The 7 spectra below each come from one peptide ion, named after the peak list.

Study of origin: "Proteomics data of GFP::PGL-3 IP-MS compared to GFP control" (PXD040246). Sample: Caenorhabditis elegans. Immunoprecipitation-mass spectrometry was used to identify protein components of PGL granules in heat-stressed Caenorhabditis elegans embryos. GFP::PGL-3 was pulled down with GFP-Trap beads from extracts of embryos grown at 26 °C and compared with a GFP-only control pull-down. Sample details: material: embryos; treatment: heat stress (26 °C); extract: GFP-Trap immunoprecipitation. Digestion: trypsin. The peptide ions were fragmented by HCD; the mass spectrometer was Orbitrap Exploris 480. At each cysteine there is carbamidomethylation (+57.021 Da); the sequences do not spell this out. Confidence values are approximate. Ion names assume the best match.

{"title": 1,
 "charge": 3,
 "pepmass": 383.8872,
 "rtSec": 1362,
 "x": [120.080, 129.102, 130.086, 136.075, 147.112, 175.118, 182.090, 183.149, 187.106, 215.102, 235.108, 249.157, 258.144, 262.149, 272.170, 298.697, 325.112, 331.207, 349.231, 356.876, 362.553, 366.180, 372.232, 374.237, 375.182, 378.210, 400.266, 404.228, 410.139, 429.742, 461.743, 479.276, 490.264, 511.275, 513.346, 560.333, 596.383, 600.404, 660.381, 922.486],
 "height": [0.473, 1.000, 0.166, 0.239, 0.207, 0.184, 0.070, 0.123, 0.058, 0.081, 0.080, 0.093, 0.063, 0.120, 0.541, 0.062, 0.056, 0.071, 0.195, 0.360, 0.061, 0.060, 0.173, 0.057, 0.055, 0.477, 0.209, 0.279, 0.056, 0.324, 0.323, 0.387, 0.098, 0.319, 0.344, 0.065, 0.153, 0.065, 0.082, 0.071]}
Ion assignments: 120.080 imm. F | 175.118 y1 | 187.106 internal VD-CO | 215.102 internal VD | 272.170 y2 | 362.553 prec-CH4SO^3 | 372.232 y6-CH4SO^2 | 378.210 prec-NH3^3 | 400.266 y3 | 404.228 y6^2 | 429.742 y7-CH4SO^2 | 461.743 y7^2 | 479.276 y8-CH4SO^2 | 490.264 b4 | 511.275 y8^2 | 513.346 y4 | 596.383 y5-CH4SO | 660.381 y5 | 922.486 y7
Ranked matches:
1. KVDFM(+15.99)LKPR | 99%
Elemental formula: C52H88N14O13S

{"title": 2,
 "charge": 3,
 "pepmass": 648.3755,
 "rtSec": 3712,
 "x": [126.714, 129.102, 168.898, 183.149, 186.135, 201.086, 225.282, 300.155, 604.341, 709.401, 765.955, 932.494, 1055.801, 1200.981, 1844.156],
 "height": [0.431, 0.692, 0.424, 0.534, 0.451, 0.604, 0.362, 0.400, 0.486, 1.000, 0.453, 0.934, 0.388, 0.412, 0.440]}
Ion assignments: 201.086 b2 | 300.155 b3 | 604.341 y10^2 | 709.401 y12^2 | 765.955 y13^2 | 932.494 y8
Ranked matches:
1. EAVILPIKFPQLFTGNR | 90%
Elemental formula: C92H147N23O23

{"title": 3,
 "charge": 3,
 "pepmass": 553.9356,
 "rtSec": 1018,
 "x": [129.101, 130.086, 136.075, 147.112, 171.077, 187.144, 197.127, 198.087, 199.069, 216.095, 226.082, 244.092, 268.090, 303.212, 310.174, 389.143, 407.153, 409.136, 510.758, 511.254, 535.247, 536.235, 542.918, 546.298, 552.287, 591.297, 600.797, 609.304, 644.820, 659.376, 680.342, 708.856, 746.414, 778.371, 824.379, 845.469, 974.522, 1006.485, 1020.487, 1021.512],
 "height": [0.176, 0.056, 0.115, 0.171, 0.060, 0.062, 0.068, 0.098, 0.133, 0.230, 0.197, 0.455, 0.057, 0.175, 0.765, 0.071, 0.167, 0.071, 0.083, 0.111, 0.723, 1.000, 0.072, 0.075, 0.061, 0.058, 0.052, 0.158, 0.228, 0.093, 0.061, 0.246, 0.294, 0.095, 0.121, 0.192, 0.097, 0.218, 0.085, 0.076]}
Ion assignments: 216.095 a2 | 226.082 b2-H2O | 244.092 b2 | 303.212 y2 | 546.298 y4 | 552.287 y9^2 | 600.797 y10-NH3^2 | 609.304 y10^2 | 644.820 y11^2 | 659.376 y5 | 680.342 y12^2 | 708.856 y13^2 | 746.414 y6 | 845.469 y7 | 974.522 y8
Ranked matches:
1. NEGAANEEVSLQDKR | 99%
Elemental formula: C66H110N22O28

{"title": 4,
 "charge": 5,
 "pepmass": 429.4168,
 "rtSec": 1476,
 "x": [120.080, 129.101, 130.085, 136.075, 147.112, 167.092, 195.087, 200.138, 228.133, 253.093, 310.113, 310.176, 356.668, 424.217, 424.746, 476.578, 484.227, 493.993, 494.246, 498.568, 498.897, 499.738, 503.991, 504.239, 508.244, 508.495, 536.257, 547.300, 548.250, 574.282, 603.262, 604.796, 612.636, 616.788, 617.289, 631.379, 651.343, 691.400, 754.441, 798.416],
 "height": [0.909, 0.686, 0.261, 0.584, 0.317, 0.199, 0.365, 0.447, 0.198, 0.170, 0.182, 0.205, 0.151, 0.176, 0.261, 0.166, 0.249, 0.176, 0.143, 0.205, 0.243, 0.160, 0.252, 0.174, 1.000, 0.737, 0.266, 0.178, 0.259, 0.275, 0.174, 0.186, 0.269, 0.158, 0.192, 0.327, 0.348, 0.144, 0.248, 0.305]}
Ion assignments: 120.080 imm. F | 129.101 y1-H2O | 130.085 y1-NH3 | 136.075 imm. Y | 147.112 y1 | 310.113 internal GHD | 310.176 y2 | 424.217 y3 | 476.578 y11^3 | 484.227 b9^2 | 536.257 b14^3 | 604.796 b11^2 | 612.636 y15^3 | 651.343 y5 | 798.416 y6
Ranked matches:
1. IGHDHGVHNLQHFNINYK | 99%
Elemental formula: C96H139N31O26

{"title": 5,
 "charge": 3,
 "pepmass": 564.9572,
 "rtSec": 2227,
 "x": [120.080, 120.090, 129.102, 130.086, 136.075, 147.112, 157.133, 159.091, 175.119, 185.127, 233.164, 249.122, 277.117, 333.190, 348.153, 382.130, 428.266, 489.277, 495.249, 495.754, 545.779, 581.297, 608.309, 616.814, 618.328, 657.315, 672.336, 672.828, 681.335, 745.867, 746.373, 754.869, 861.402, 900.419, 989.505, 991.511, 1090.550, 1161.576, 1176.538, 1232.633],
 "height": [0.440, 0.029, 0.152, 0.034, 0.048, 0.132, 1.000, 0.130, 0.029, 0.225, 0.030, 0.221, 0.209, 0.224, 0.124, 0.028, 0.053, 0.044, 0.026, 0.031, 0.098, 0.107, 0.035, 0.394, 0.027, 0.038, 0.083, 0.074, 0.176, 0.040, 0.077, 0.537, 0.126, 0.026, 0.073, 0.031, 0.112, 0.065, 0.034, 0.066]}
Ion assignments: 120.080 imm. F | 129.102 y1-H2O | 130.086 y1-NH3 | 147.112 y1 | 157.133 a2 | 159.091 imm. W | 185.127 b2 | 249.122 internal FE-CO | 277.117 internal FE | 333.190 y2 | 348.153 internal FEA | 489.277 y4 | 495.249 y8^2 | 495.754 y8^2 13C | 545.779 y9^2 | 581.297 y10^2 | 608.309 y11-NH3^2 | 616.814 y11^2 | 672.336 b13-NH3^2 | 672.828 y12-NH3^2 | 681.335 y12^2 | 745.867 y13-H2O^2 | 746.373 y6 | 754.869 y13^2 | 861.402 y7 | 989.505 y8 | 1090.550 y9 | 1161.576 y10 | 1232.633 y11
Ranked matches:
1. AIFEAATKDEQGVWK | 99%
Elemental formula: C77H117N19O24

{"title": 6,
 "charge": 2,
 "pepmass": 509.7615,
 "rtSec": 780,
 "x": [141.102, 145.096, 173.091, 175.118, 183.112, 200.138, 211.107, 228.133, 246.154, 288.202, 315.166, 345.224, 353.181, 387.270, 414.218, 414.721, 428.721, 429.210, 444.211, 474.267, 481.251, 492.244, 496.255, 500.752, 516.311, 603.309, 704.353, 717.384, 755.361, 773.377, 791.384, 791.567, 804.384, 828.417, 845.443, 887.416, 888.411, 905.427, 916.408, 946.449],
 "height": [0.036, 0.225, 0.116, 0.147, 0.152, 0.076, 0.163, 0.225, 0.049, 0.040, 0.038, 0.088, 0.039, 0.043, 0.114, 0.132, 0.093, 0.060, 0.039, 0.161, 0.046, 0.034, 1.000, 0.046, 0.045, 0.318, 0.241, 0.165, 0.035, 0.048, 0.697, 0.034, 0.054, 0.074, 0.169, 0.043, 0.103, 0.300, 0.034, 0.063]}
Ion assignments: 175.118 y1 | 200.138 a2 | 211.107 b2-NH3 | 228.133 b2 | 246.154 y2 | 315.166 b3 | 345.224 y3 | 444.211 y8-H2O^2 | 474.267 y4 | 500.752 prec-H2O^2 | 603.309 y5 | 704.353 y6 | 755.361 b7-H2O | 773.377 b7 | 791.384 y7 | 887.416 y8-H2O | 888.411 y8-NH3 | 905.427 y8
Ranked matches:
1. LNSTEEVAR | 99%
Elemental formula: C41H71N13O17

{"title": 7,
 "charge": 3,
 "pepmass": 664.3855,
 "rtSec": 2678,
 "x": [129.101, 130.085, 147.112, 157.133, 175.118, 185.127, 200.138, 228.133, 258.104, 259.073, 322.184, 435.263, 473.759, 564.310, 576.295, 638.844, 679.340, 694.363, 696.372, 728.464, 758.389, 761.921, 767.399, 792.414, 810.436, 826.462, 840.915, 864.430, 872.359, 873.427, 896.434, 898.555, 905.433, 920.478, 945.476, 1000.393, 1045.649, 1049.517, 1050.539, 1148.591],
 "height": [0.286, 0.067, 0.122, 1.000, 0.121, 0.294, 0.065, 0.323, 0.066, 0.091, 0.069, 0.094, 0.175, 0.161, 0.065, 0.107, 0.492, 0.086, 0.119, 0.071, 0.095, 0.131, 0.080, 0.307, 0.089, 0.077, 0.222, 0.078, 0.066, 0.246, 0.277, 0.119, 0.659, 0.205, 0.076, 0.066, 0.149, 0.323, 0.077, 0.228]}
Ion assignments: 129.101 y1-H2O | 130.085 y1-NH3 | 147.112 y1 | 200.138 a2 | 228.133 b2 | 473.759 b8^2 | 696.372 b13^2 | 728.464 y7 | 761.921 y14^2 | 1045.649 y10
Ranked matches:
1. LNIKPNHEFGLAGVQLIK | 90%
Elemental formula: C92H151N25O24